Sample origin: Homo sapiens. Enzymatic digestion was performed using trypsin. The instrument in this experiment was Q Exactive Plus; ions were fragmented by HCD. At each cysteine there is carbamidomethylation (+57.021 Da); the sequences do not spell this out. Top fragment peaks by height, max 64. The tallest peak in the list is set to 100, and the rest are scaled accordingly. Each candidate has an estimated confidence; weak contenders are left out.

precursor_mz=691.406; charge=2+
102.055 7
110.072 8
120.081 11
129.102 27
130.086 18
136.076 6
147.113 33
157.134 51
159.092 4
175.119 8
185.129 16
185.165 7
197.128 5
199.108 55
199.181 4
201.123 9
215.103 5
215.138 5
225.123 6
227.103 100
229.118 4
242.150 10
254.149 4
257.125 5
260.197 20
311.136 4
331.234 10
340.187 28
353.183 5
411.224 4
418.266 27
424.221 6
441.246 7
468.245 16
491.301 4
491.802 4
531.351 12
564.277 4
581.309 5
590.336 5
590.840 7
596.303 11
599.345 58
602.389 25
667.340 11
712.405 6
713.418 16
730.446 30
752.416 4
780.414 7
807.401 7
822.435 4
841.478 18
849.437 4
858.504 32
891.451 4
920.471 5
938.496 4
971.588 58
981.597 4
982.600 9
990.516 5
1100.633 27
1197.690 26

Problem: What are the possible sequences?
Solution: ALPELQQALSALK (confidence 0.99)

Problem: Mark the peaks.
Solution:
ion	m/z
E immonium	102.055
y1-H2O	129.102
y1-NH3	130.086
y1	147.113
a2	157.134
b2	185.129
int. PE-CO	199.108
int. LS	201.123
int. PE	227.103
int. LQ	242.150
int. QQ	257.125
y2	260.197
y3	331.234
int. LPE	340.187
b4	411.224
y4	418.266
int. LQQA	441.246
int. PELQ	468.245
y5	531.351
y11-H2O++	590.336
int. PELQQ	596.303
y11++	599.345
y6	602.389
int. PELQQA	667.340
y7-NH3	713.418
y7	730.446
y8-NH3	841.478
y8	858.504
y9	971.588
y10	1100.633
y11	1197.690

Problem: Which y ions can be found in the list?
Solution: y1, y2, y3, y4, y5, y6, y7, y8, y9, y10 and y11.

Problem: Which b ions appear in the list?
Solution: b2 and b4.

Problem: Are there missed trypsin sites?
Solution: Missed cleavages: none.

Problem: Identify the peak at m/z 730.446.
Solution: That peak, m/z 730.446, is y7: the last 7 residues (QALSALK), charge 1+.